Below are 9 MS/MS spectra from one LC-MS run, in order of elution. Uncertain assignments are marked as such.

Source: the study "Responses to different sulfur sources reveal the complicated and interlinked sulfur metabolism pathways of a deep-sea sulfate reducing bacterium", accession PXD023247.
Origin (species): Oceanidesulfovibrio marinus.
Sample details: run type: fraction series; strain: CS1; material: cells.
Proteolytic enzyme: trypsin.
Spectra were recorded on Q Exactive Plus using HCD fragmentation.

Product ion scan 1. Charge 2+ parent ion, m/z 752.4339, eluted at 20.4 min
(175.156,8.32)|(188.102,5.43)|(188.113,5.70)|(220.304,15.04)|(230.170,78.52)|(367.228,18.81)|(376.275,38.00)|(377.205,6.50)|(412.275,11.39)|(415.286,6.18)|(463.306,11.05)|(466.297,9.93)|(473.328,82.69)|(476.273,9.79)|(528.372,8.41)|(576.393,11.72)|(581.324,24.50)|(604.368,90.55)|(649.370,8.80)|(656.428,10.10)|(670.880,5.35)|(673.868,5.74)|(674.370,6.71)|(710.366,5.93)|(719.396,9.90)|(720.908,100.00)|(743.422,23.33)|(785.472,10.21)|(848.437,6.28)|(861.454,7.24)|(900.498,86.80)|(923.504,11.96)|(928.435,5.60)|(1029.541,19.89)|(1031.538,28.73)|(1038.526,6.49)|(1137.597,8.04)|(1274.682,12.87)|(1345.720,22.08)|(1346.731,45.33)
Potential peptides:
1) K(+229.16)GLQEDMPK(+229.16), 0.70
2) (+229.16)-KGLQEDMPK(+229.16), 0.25
These differ only in where the modification sits.
Matched peaks (best match): y1 +K(+229.16) at 376.275; y2 +P at 473.328; y3 +M at 604.368; y4 +D at 719.396; y5 +E at 848.437; b2 +K(+229.16)G at 415.286; b3 +L at 528.372; b4 +Q at 656.428; b5 +E at 785.472; b6 +D at 900.498; b7 +M at 1031.538; precursor-18^2+ at 743.422; cleaved tag at 230.170

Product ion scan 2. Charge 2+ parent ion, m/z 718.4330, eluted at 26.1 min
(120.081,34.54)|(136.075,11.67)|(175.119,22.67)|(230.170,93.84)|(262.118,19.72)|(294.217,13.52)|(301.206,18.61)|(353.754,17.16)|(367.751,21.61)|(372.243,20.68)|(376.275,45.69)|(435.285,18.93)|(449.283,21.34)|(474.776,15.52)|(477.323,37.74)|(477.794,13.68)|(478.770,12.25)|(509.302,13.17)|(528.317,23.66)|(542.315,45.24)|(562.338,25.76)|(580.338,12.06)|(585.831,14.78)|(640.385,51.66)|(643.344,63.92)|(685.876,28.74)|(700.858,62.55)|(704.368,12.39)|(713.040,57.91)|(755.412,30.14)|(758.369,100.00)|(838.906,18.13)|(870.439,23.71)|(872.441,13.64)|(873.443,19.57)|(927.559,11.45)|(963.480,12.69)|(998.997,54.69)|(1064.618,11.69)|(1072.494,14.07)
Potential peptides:
1) (+229.16)-AAHALSPALISR, 0.85
Matched peaks: y1 +R at 175.119; y9 at 927.559; y10 +H at 1064.618; b1 +(+229.16)-A at 301.206; b2 +A at 372.243; b3 +H at 509.302; b4 +A at 580.338; b8^2+ at 474.776; cleaved tag at 230.170

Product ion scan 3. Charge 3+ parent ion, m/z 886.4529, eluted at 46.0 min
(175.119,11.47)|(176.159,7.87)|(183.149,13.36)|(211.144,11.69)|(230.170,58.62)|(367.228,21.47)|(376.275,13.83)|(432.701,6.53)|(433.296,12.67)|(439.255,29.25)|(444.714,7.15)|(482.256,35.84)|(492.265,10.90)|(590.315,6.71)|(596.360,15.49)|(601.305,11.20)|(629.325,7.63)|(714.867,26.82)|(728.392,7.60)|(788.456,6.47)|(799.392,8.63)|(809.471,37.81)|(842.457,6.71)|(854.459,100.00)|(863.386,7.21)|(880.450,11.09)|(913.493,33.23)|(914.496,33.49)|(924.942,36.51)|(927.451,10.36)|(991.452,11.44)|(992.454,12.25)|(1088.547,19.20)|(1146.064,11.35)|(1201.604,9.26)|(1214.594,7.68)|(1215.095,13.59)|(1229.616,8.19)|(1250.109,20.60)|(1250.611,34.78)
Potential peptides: unknown

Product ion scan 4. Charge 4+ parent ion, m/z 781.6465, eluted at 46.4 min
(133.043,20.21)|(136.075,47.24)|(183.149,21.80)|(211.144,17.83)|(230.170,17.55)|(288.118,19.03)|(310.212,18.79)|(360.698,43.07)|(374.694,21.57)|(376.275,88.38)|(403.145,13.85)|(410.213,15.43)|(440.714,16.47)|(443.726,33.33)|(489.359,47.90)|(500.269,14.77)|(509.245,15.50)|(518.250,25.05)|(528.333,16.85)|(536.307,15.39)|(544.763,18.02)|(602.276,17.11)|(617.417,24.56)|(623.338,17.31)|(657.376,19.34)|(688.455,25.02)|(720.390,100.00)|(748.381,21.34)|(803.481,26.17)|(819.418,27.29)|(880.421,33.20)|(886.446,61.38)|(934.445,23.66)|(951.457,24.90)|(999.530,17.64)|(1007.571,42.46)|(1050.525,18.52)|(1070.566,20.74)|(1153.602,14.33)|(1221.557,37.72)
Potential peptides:
1) (+229.16)-GQLENDLATYADDQPIVVAC(+57.02)PSC(+57.02)K(+229.16) as its M+1 isotope, 0.99
Matched peaks: y1 +K(+229.16) at 376.275; y2 +C(+57.02) at 536.307; y3 +S at 623.338; y4 +P at 720.390; y4^2+ at 360.698; y5 +C(+57.02) at 880.421; y5^2+ at 440.714; y6 +A at 951.457; y7 +V at 1050.525; b3 +(+229.16)-GQL at 528.333; b4 +E at 657.376; b6 +ND at 886.446; b7 +L at 999.530; b8 +A at 1070.566; b9-18 at 1153.602; internal-PI-28 at 183.149; internal-PI at 211.144; internal-PIV at 310.212; imm C(cam) at 133.043; imm Y at 136.075; cleaved tag at 230.170

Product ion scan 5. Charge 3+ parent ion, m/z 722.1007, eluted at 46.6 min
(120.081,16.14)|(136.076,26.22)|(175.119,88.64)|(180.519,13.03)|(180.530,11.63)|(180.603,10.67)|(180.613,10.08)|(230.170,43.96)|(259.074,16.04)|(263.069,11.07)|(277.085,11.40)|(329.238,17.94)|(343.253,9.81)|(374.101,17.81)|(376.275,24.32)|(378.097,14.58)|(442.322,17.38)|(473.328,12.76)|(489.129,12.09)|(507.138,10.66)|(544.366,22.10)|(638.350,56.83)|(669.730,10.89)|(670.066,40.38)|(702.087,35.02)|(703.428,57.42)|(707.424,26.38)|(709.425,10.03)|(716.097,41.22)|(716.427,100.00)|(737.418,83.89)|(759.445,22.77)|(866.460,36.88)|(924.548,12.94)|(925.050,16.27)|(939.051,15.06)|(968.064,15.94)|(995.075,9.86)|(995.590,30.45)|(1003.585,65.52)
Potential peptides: not identified

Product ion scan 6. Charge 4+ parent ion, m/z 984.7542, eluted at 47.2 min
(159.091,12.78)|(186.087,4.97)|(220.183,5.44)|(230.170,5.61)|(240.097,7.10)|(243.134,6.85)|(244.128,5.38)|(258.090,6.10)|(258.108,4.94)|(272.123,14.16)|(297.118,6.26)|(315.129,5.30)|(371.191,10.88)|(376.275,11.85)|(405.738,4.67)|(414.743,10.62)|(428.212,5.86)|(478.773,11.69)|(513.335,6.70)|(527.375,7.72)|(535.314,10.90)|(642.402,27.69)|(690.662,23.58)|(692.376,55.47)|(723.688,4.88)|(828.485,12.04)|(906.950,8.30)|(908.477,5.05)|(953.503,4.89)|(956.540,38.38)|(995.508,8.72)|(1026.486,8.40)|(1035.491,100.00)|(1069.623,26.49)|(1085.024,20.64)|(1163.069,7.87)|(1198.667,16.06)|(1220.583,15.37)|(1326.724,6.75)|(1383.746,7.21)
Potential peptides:
1) (+229.16)-ALLDWQIEQGIN(+0.98)GVVPC(+57.02)GTTGESATLSHEEHK(+229.16), 0.90
Matched peaks: y1 +K(+229.16) at 376.275; y2 +H at 513.335; y5 +HEE at 908.477; y6 +S at 995.508; y15^2+ at 906.950; y17^2+ +PC(+57.02) at 1035.491; y17^3+ at 690.662; y18^2+ +V at 1085.024; y18^3+ at 723.688; y20^2+ +GV at 1163.069; y21^2+ +N(+0.98) at 1220.583; b3 +(+229.16)-ALL at 527.375; b4 +D at 642.402; b5 +W at 828.485; b6 +Q at 956.540; b7 +I at 1069.623; b8 +E at 1198.667; b9 +Q at 1326.724; b10 +G at 1383.746; y17-18^2+ at 1026.486; internal-QG at 186.087; internal-EQ-18 at 240.097; internal-IE at 243.134; internal-PC(+57.02) at 258.090; internal-EQ at 258.108; internal-N(+0.98)GV at 272.123; internal-EQG-18 at 297.118; internal-EQG at 315.129; internal-QIE at 371.191; internal-IEQG at 428.212; imm W at 159.091; cleaved tag at 230.170

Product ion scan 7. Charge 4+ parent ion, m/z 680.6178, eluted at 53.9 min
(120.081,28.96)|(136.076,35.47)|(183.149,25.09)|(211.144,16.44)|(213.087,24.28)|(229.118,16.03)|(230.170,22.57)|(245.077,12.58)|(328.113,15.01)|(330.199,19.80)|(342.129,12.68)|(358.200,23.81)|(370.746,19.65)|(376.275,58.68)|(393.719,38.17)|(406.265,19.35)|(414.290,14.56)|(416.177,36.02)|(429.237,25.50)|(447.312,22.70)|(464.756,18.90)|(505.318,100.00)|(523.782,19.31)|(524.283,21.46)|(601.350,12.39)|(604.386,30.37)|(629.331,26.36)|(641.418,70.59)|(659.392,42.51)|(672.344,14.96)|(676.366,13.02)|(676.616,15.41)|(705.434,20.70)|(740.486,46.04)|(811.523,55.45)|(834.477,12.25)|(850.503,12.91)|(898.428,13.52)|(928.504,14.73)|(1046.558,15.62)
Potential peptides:
1) (+229.16)-ALLGGVAIDETGVPLPDETVEK(+229.16) with a calcium ion in place of two protons (+37.947 Da) (unlocalised), 0.90
Matched peaks: y1 +K(+229.16) at 376.275; y2 +E at 505.318; y3 +V at 604.386; y4 +T at 705.434; y5 +E at 834.477; y7 +PD at 1046.558; y7^2+ at 523.782; y14^2+ at 898.428; b2 +(+229.16)-AL at 414.290; b5 +LGG at 641.418; b6 +V at 740.486; b7 +A at 811.523; precursor-17^4+ at 676.366; internal-PL-28 at 183.149; internal-PL at 211.144; internal-PD at 213.087; internal-ID at 229.118; internal-DE at 245.077; internal-PDE at 342.129; cleaved tag at 230.170; y7^2+ isotope at 524.283; precursor-17^4+ isotope at 676.616

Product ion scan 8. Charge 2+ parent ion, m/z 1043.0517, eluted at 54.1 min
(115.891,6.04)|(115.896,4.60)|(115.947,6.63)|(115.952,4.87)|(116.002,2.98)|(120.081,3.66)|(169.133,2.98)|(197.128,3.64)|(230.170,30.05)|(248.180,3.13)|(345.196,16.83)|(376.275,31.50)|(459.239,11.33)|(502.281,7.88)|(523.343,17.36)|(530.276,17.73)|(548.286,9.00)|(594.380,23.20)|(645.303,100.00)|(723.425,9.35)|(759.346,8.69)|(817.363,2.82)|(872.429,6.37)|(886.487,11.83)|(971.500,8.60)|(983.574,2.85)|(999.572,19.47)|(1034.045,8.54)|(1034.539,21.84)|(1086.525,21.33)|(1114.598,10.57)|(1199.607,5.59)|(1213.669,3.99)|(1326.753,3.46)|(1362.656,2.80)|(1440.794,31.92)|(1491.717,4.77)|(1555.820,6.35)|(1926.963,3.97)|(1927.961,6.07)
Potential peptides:
1) (+229.16)-DNAN(+0.98)NLVDIYEAFK(+229.16), 0.99
Matched peaks: y1 +K(+229.16) at 376.275; y2 +F at 523.343; y3 +A at 594.380; y4 +E at 723.425; y5 +Y at 886.487; y6 +I at 999.572; y7 +D at 1114.598; y8 +V at 1213.669; y9 +L at 1326.753; y10 +N at 1440.794; y11 +N(+0.98) at 1555.820; b1 +(+229.16)-D at 345.196; b2 +N at 459.239; b3 +A at 530.276; b4 +N(+0.98) at 645.303; b5 +N at 759.346; b6 +L at 872.429; b7 +V at 971.500; b8 +D at 1086.525; b9 +I at 1199.607; b11 +YE at 1491.717; a3 at 502.281; precursor-18^2+ at 1034.045; precursor-17^2+ at 1034.539; imm F at 120.081; cleaved tag at 230.170

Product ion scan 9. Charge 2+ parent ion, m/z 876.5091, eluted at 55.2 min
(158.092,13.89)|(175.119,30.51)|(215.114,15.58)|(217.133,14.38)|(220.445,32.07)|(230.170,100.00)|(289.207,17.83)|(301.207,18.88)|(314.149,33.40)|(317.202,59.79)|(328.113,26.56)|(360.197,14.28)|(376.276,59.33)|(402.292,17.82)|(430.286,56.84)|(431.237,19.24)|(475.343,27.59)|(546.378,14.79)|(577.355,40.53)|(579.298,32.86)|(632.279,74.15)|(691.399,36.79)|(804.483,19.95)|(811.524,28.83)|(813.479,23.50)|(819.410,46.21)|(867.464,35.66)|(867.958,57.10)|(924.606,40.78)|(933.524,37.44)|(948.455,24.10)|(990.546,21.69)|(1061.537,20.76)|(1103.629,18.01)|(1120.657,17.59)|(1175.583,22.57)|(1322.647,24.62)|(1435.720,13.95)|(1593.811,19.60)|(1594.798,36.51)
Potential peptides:
1) (+229.16)-AYDAAGMLLAAVK(+229.16), 0.35
Matched peaks: y1 +K(+229.16) at 376.276; y2 +V at 475.343; y3 +A at 546.378; b1 +(+229.16)-A at 301.207; b3 +YD at 579.298; cleaved tag at 230.170